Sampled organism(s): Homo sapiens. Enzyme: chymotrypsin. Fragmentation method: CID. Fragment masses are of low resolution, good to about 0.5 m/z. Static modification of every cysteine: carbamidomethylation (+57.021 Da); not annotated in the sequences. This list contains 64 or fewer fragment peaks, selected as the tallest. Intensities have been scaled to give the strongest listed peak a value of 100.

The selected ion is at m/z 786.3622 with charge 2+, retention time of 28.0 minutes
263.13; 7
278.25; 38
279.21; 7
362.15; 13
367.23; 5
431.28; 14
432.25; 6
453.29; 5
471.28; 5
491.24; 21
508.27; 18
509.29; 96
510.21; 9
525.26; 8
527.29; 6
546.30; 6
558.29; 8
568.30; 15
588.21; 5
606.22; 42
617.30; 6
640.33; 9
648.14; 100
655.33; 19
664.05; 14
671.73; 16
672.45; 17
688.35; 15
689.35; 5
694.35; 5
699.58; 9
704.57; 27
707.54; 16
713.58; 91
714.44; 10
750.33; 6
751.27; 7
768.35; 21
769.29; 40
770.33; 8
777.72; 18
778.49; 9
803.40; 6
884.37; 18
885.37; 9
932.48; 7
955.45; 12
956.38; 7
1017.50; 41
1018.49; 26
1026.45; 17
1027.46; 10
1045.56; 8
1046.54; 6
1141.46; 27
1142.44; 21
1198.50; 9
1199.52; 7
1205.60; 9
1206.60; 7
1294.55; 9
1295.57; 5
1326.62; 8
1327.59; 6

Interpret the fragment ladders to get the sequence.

With m/z 786.3622 and charge 2+, the precursor has a neutral mass of 1570.710 Da.

y-ion series, C-terminus onward, starting at 19.018 (water plus a proton):
y(n) 431.28: +412.26 = a gap of unknown composition
y(n) 546.30: +115.02 = D
y(n) 617.30: +71.00 = A
y(n) 688.35: +71.05 = A
y(n) 803.40: +115.05 = D
y(n) 932.48: +129.08 = E
y(n) 1045.56: +113.08 = L/I
y(n) 1205.60: +160.04 = C(+57.02)
MH+ - last y ion: 366.12 = a gap of unknown composition

b series, N-terminal residue first, counted from a proton (1.007):
b(n) 367.23: +366.22 = a gap of unknown composition
b(n) 527.29: +160.06 = C(+57.02)
b(n) 640.33: +113.04 = L/I
b(n) 769.29: +128.96 = E
b(n) 884.37: +115.08 = D
b(n) 955.45: +71.08 = A
b(n) 1026.45: +71.00 = A
b(n) 1141.46: +115.01 = D
b(n) 1198.50: +57.04 = G
b(n) 1326.62: +128.12 = K/Q
From the end of the b ladder to the whole peptide (MH+, less water): 227.09 = a gap that may be A + R, or K/Q + V, or L/I + N (this step gives no order)

Result: <366.22>CLEDAADG(K/Q)<227.09>, incomplete where a mass is shown. Read L as L or I.

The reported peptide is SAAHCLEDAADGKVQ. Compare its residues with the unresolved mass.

366.22 = SAAH (calculated 366.165)
227.09 = VQ (calculated 227.127)
Calculated mass 1570.705 Da; observed 1570.710 Da.

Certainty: 0.99
Peak identities: b4 = 367.23 | y4 = 431.28 | b5-H2O = 509.29 | b5-H2O isotope = 510.21 | b5 = 527.29 | y5 = 546.30 | y6 = 617.30 | b6 = 640.33 | y12 2+ = 671.73 | y7 = 688.35 | y7 isotope = 689.35 | y13 2+ = 707.54 | b14 2+ = 713.58 | b7-H2O = 751.27 | b7 = 769.29 | b7 isotope = 770.33 | y8 = 803.40 | b8 = 884.37 | b8 isotope = 885.37 | y9 = 932.48 | b9 = 955.45 | b9 isotope = 956.38 | b10 = 1026.45 | y10 = 1045.56 | y10 isotope = 1046.54 | b11 = 1141.46 | b11 isotope = 1142.44 | b12 = 1198.50 | b12 isotope = 1199.52 | y11 = 1205.60 | y11 isotope = 1206.60 | b13 = 1326.62 | b13 isotope = 1327.59